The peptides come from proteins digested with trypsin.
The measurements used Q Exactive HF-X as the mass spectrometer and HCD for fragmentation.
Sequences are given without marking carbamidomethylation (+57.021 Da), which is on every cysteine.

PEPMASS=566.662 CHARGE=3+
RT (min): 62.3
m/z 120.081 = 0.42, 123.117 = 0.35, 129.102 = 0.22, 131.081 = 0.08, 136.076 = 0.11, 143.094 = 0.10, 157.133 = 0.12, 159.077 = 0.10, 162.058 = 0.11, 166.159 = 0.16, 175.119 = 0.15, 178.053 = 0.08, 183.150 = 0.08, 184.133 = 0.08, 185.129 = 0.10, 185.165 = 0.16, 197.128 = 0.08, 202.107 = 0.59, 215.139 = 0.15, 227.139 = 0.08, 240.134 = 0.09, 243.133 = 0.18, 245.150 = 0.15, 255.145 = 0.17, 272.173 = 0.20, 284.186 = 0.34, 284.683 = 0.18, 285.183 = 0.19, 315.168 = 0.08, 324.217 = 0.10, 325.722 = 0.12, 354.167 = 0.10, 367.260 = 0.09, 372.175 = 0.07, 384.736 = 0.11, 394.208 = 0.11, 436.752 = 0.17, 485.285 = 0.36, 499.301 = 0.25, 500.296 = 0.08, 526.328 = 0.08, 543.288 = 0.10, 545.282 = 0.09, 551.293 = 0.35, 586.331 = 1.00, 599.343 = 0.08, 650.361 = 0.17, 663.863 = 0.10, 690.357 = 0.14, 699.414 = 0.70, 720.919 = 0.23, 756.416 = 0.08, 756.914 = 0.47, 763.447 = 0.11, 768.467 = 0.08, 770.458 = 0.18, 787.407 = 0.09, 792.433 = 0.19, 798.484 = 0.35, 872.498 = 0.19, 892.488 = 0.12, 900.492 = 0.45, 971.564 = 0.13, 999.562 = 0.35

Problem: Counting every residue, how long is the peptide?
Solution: The peptide has 15 residues.

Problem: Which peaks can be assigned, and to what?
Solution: 175.119 is y1 | 272.173 is y2 | 499.301 is y4 | 586.331 is y5 | 699.414 is y6 | 798.484 is y7 | 720.919 is y12++ | 770.458 is y13++ | 159.077 is b2 | 690.357 is b6 | 787.407 is b7 | 394.208 is b7++ | 900.492 is b8 | 999.562 is b9 | 255.145 is y2-NH3 | 240.134 is b3-H2O | 131.081 is a2 | 872.498 is a8 | 971.564 is a9 | 315.168 is internal ISN | 120.081 is F immonium

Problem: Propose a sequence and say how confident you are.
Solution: {"GTVFREPIVISNIPR": "high"}